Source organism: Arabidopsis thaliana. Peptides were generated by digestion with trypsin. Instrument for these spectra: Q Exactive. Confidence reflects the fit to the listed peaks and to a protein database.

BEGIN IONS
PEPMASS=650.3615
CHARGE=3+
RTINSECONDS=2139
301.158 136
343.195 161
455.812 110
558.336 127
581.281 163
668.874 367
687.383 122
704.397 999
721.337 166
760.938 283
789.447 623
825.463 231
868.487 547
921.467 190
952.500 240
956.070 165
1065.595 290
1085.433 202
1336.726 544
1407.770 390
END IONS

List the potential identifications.
VNSAGIASALIQHEWKPK (0.99)

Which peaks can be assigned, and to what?
* 704.397 = y12++
* 789.447 = y14++
* 868.487 = y16++
* 1336.726 = y11
* 1407.770 = y12
* 668.874 = y11++
* 1065.595 = y8
* 760.938 = y13++
* 952.500 = y7
* 581.281 = internal HEWK
* 558.336 = y4
* 687.383 = y5

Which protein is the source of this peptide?
Mitochondrial outer membrane protein porin 1 (VDAC1, Q9SRH5), residues 231 to 248; number of other genes with the same peptide: 1.

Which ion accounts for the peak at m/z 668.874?
The peak at m/z 668.874 is the ion y11++, which here means the last 11 residues (SALIQHEWKPK), charge 2+.

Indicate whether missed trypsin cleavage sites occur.
Missed sites: 0.

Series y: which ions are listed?
y4, y5, y7, y8, y11, y12, y13, y14 and y16.